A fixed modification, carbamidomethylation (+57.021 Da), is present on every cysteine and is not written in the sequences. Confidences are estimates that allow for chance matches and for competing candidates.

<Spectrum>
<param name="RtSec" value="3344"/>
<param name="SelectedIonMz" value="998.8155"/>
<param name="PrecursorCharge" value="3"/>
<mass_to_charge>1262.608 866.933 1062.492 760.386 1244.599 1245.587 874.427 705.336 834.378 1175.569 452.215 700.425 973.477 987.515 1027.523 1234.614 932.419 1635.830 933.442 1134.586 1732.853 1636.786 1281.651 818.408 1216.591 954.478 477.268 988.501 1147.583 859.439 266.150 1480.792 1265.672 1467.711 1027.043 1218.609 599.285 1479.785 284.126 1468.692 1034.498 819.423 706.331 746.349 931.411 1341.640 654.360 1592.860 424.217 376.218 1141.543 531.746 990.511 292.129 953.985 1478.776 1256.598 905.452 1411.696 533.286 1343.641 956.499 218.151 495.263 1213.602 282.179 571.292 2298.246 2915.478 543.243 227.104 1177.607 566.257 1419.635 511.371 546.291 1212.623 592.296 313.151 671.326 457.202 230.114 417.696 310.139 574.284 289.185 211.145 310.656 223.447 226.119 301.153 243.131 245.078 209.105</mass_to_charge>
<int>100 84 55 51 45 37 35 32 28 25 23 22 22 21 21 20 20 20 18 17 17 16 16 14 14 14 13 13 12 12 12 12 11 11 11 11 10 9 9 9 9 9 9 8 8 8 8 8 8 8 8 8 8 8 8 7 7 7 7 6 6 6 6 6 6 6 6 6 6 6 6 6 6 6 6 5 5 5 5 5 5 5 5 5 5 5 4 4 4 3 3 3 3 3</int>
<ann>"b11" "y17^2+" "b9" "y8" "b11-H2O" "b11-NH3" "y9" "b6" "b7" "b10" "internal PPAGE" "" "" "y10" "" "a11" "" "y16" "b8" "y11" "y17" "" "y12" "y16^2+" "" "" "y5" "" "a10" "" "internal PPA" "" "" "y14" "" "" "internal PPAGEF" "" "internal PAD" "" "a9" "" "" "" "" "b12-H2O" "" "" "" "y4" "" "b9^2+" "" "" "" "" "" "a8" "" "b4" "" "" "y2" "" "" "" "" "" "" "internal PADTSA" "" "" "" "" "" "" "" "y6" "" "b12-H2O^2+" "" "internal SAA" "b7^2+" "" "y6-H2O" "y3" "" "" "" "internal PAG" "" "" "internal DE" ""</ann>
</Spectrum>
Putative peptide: RYNVGDEVELSPPAGEFFLNPADTSAAK (confidence 90%)
Precursor mass error: -5.3 ppm | Bonds covered: 19 of 27 | Protein's organism: Gibberella zeae | Precursor neutral mass: 2993.425 Da | Order not fixed by the main ion series: R1-V4, G5-D6, P13-A14, G15-E16, P21-A22, A27-K28

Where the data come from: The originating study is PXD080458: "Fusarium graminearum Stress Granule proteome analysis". The specimen is from Fusarium graminearum. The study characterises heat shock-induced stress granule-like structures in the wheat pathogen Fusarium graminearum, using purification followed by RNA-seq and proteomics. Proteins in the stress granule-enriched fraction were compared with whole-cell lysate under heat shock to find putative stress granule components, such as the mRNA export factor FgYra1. Recorded for this sample: extract: stress granule-enriched fraction. Enzyme: trypsin. Note that the instrument was Q Exactive.